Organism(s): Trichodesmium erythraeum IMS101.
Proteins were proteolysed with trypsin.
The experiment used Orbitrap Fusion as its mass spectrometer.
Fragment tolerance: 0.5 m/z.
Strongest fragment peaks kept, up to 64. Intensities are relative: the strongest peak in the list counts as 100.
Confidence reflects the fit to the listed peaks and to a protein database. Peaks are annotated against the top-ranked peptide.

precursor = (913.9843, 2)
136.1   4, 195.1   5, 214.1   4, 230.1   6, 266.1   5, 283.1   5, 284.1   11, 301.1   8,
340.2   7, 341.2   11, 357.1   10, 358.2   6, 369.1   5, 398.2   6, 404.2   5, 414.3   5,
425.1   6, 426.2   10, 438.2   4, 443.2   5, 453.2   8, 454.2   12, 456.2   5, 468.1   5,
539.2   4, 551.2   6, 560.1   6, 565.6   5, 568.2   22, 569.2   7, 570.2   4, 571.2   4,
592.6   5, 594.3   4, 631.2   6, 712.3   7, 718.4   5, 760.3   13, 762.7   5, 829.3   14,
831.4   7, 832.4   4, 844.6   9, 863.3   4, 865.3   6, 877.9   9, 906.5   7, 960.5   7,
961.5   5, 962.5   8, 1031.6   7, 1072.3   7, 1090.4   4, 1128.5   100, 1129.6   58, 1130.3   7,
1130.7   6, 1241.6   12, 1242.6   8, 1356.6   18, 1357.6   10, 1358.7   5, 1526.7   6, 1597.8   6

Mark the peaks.
404.2  y4
631.2  y6 +NL
760.3  y7 +E
960.5  y9 +TV
1031.6  y10 +A
1128.5  y11 +P
1241.6  y12 +I
1356.6  y13 +D
1526.7  y15 +GI
1597.8  y16 +A
230.1  b2 +QT
301.1  b3 +A
214.1  y2-H2O
283.1  b3-H2O
284.1  b3-NH3
340.2  b4-H2O
341.2  b4-NH3
453.2  b5-H2O
454.2  b5-NH3
568.2  b6-H2O
443.2  a5
961.5  y9 isotope
1129.6  y11 isotope
1242.6  y12 isotope
1357.6  y13 isotope

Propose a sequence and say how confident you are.
QTAGIDIPATVENLTAGR, probability 99%

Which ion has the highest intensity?
Peak at m/z 1128.5, assigned y11: the last 11 residues (PATVENLTAGR), charge 1+.

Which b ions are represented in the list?
b2 and b3.

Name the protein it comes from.
Band 7 protein (Tery_0313, Q119N5), residues 394 to 411.

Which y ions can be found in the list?
y4, y6, y7, y9, y10, y11, y12, y13, y15 and y16.